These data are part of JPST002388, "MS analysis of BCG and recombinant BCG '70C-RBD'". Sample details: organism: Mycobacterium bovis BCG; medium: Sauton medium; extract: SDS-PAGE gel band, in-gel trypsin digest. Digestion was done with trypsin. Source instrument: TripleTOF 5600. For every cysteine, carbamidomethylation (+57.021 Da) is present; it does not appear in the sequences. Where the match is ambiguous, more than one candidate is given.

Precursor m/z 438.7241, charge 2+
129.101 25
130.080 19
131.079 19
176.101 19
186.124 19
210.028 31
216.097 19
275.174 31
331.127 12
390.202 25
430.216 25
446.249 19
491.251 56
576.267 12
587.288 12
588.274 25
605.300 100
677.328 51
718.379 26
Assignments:
186.124: y(2)-H2O
275.174: y(3)
331.127: NTD internal
390.202: y(4)
430.216: p-NH3(2+)
491.251: y(5)
587.288: y(6)-H2O
588.274: y(6)-NH3
605.300: y(6)
718.379: y(7)
Assignment: TGINTDAGK (confident, 99%)
Measured neutral mass: 875.434 Da | Order not shown by the fragments: T1-G2, A7-K9